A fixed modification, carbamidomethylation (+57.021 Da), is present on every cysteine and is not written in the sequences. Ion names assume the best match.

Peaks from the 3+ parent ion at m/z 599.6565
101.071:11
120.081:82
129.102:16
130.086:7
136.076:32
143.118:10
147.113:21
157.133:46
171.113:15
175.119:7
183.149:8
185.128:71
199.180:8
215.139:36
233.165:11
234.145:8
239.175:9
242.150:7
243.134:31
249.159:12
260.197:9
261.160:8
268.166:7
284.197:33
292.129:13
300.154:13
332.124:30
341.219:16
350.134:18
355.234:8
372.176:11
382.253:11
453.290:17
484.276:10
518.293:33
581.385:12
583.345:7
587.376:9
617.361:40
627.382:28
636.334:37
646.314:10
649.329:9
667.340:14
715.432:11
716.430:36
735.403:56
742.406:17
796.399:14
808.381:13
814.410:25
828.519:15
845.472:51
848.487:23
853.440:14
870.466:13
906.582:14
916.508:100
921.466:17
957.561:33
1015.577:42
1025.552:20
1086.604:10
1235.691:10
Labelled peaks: 147.113 [y1+]; 260.197 [y2+]; 627.382 [y6+]; 742.406 [y7+]; 870.466 [y8+]; 667.340 [b6+]; 814.410 [b7+]; 129.102 [y1-H2O+]; 130.086 [y1-NH3+]; 853.440 [y8-NH3+]; 649.329 [b6-H2O+]; 796.399 [b7-H2O+]; 101.071 [Imm-Q]; 120.081 [Imm-F]
Suggested sequence: THLVDTFIQDPVNGLK
Est. probability: 0.90
Other candidates: none found
Molecular formula: C81H129N21O25; Error: +0.5 ppm; Matched intensity: 20%; Bonds covered: 7 of 15; Stretches of unproven order: T1-T6, P11-G14

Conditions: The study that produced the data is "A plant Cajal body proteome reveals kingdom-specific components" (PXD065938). Taxon: Nicotiana benthamiana. Experimental condition: material: leaf nuclear fractions and isolated Cajal bodies; extract: fluorescence-activated sorted nuclei and particles, crosslink reversed; method: label-free, Orbitrap Exploris 480, top20 HCD; pooled peak list. Digestion was done with trypsin. Processing: isotope clusters collapsed and converted to charge 1; other peaks left as measured.